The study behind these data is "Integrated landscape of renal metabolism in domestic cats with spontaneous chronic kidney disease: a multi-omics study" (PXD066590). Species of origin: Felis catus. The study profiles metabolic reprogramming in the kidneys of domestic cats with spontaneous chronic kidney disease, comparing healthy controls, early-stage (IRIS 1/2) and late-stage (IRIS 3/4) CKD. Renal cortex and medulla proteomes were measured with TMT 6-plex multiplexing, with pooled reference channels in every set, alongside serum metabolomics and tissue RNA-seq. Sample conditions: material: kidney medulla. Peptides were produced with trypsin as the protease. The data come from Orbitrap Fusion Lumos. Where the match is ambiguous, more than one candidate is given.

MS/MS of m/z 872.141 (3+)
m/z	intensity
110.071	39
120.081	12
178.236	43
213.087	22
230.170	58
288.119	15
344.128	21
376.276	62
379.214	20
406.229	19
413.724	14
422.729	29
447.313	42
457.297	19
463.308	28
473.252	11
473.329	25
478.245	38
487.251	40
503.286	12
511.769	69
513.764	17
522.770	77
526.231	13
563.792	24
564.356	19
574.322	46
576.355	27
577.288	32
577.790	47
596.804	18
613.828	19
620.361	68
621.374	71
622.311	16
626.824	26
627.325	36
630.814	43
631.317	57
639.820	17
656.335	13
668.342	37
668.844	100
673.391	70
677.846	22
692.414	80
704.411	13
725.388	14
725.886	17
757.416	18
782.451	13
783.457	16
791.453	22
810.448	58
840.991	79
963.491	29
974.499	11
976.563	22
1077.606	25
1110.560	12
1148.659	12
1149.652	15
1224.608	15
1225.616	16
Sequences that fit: {"[TMT6plex]-C[Carbamidomethyl]LAVHPDMVTIATGQVAGTSK[TMT6plex]": 0.99}
Share of listed intensity explained: 40% | Source protein: EMAP like 2 (EML2, A0ABI8AKQ9) | Residues: 310-330 | Species: Felis catus
Assigned peaks:
110.071	39	immonium H
120.081	12	?
178.236	43	?
213.087	22	?
230.170	58	intact tag
288.119	15	?
344.128	21	internal-PDM
376.276	62	y1
379.214	20	?
406.229	19	?
413.724	14	?
422.729	29	?
447.313	42	?
457.297	19	?
463.308	28	y2
473.252	11	?
473.329	25	?
478.245	38	?
487.251	40	?
503.286	12	b2
511.769	69	b7++
513.764	17	?
522.770	77	?
526.231	13	?
563.792	24	?
564.356	19	y3
574.322	46	b3
576.355	27	?
577.288	32	b8++
577.790	47	?
596.804	18	?
613.828	19	?
620.361	68	?
621.374	71	y4
622.311	16	?
626.824	26	b9++
627.325	36	b9++ isotope
630.814	43	?
631.317	57	?
639.820	17	?
656.335	13	?
668.342	37	b10-H2O++
668.844	100	?
673.391	70	b4
677.846	22	?
692.414	80	y5
704.411	13	?
725.388	14	?
725.886	17	?
757.416	18	?
782.451	13	a5
783.457	16	?
791.453	22	?
810.448	58	b5
840.991	79	?
963.491	29	?
974.499	11	?
976.563	22	y8
1077.606	25	y9
1110.560	12	?
1148.659	12	?
1149.652	15	?
1224.608	15	?
1225.616	16	?